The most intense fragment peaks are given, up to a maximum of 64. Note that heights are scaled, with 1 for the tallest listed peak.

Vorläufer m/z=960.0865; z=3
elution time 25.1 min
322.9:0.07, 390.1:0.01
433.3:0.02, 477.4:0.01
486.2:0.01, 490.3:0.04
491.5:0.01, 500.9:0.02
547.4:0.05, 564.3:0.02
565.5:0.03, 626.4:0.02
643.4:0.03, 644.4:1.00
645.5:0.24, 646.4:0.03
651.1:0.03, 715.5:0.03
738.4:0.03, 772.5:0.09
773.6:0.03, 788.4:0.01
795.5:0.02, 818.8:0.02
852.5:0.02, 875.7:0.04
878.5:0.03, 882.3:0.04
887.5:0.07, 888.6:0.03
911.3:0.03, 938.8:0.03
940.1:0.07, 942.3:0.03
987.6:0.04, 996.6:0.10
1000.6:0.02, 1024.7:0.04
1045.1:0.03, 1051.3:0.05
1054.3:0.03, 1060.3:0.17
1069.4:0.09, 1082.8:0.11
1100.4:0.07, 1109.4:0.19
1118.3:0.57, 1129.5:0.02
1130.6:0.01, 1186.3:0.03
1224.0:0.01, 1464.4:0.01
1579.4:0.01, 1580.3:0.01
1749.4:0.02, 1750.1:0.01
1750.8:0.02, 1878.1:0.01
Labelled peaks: 433.3 y2, 490.3 y3, 547.4 y4, 644.4 y5, 322.9 y5++, 715.5 y6, 887.5 y8, 1000.6 y9, 500.9 y9++, 565.5 y10++, 942.3 y17++, 564.3 b3, 738.4 b5, 795.5 b6, 852.5 b7, 940.1 b17++, 996.6 b18++, 1082.8 b20++, 1118.3 b21++, 987.6 b18-H2O++, 1045.1 b19-H2O++, 1069.4 b21-H3PO4++, 772.5 y7 or y14++, 645.5 y5 13C, 888.6 y8 13C
Ranked matches:
1) [TMT6plex]-C[Carbamidomethyl]SSSSGGGSS[Phospho]GDEDGLELDGAPGGGK[TMT6plex] [50%]
2) [TMT6plex]-C[Carbamidomethyl]SSSSGGGS[Phospho]SGDEDGLELDGAPGGGK[TMT6plex] [50%]
These differ only in where the modification sits.
Taxon: Homo sapiens
Precursor neutral mass: 2877.238 Da

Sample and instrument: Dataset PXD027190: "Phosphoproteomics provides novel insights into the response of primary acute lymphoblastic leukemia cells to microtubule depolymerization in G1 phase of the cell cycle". The sample was prepared from Homo sapiens. Conditions of this sample: strain: ALL-5 primary acute lymphoblastic leukemia cells; material: cells (G1 phase, elutriated); health: acute lymphoblastic leukemia; medium: Iscove's Modified Dulbecco's Medium with supplements; extract: phosphopeptide enriched (TiO2 and Fe-NTA). Digestion protease: trypsin. Data were collected on Orbitrap Fusion Lumos. Expect fragment mass errors of up to 0.5 m/z.